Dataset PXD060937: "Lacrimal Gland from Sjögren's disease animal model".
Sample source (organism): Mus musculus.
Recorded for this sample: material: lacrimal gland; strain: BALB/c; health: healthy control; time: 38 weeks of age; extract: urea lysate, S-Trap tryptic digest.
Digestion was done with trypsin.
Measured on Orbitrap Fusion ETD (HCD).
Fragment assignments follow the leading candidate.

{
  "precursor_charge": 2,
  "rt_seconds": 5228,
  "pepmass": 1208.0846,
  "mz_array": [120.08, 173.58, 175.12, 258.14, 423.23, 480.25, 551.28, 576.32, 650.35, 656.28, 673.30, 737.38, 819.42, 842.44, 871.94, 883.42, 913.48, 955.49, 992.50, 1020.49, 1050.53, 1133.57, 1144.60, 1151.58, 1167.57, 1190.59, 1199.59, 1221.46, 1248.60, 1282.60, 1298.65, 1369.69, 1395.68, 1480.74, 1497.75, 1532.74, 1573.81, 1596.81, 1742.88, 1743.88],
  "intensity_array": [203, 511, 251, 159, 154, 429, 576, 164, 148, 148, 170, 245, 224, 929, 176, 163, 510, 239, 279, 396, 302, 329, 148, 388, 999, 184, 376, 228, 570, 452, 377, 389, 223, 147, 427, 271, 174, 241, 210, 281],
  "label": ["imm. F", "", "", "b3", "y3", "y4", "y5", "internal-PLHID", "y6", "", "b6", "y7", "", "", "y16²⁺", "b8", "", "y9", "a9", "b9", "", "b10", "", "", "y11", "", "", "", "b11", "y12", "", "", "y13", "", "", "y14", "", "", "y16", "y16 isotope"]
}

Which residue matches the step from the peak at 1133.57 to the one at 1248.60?
That is a gap of 115.03, so it matches aspartate (D) (residue mass 115.03).

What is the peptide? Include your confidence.
* LSGDWNPLHIDPDFASVAGFEK	very strong, 99%

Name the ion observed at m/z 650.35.
The identity of the m/z 650.35 peak is y6: the last 6 residues (VAGFEK), charge 1+.

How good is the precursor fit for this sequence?
With a calculated m/z of 1208.0844, the error comes to +0.2 ppm.